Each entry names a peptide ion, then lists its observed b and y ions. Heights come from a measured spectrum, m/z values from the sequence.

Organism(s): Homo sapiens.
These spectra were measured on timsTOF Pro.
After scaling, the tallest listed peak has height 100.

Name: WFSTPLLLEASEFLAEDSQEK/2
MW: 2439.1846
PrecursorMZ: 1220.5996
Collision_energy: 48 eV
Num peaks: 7
735.316 75 y6
806.353 75 y7
845.456 46 b7
919.437 39 y8
958.540 100 b8
1282.580 69 y11
1482.659 65 y13

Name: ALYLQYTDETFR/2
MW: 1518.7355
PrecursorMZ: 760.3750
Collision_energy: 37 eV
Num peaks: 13
348.192 48 b3
423.235 21 y3
461.276 15 b4
552.278 30 y4
589.334 31 b5
667.305 33 y5
752.398 17 b6
768.352 100 y6
931.416 79 y7
968.472 11 b8
1059.474 83 y8
1172.558 45 y9
1335.622 23 y10

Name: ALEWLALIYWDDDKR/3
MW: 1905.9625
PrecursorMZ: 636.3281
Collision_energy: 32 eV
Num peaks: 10
418.241 92 y3
533.268 43 y4
613.334 54 b5
648.295 74 y5
797.407 62 y12²⁺
797.456 84 b7
834.374 100 y6
997.437 83 y7
1110.521 82 y8
1223.605 27 y9

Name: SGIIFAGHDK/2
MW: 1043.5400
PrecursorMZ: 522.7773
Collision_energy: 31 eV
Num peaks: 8
371.229 50 b4
399.199 87 y3
456.220 44 y4
527.257 100 y5
674.326 61 y6
783.415 7 b8
787.410 76 y7
900.494 60 y8

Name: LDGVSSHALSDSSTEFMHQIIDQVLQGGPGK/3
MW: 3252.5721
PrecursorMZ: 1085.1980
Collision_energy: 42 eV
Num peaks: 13
415.230 66 y5
543.289 50 y6
696.331 78 b7
755.441 89 y8
767.368 56 b8
880.452 68 b9
883.500 69 y9
1043.025 58 y19²⁺
1082.511 60 b11
1086.541 89 y20²⁺
1111.611 44 y11
1250.076 85 b23²⁺
1279.631 100 y24²⁺

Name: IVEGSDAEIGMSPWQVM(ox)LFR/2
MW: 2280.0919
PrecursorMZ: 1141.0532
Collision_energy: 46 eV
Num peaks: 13
486.256 74 b5
582.307 47 y4
601.283 66 b6
801.362 100 b8
809.434 60 y6
914.447 46 b9
971.468 53 b10
1092.566 47 y8
1102.509 59 b11
1179.598 68 y9
1189.541 65 b12
1310.638 50 y10
1367.660 37 y11

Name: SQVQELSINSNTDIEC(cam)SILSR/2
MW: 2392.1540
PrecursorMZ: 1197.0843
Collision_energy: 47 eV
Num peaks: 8
315.166 97 b3
685.352 100 b6
772.384 82 b7
885.468 74 b8
977.508 49 y8
999.511 55 b9
1092.535 62 y9
1416.660 44 b13

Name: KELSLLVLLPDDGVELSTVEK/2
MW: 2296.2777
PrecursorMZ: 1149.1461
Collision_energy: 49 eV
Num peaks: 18
276.155 58 y2
371.229 40 b3
458.261 37 b4
563.304 55 y5
571.345 53 b5
676.388 42 y6
684.429 62 b6
783.497 42 b7
805.430 23 y7
896.582 39 b8
904.499 40 y8
961.520 44 y9
1009.666 46 b9
1076.547 27 y10
1288.627 100 y12
1336.772 28 b12
1401.711 40 y13
1514.795 54 y14

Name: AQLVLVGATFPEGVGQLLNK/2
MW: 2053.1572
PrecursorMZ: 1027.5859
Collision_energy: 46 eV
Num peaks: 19
261.156 63 y2
313.187 50 b3
374.240 69 y3
412.255 58 b4
487.324 54 y4
525.340 54 b5
615.382 56 y5
624.408 56 b6
672.404 31 y6
681.429 24 b7
752.466 46 b8
828.494 52 y8
853.514 48 b9
1054.589 100 y10
1201.658 56 y11
1226.678 35 b12
1302.705 43 y12
1373.742 46 y13
1430.764 44 y14

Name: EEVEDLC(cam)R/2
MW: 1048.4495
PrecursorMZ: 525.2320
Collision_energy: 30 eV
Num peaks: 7
259.092 35 b2
335.150 28 y2
448.234 50 y3
563.261 33 y4
692.303 100 y5
791.372 85 y6
920.414 45 y7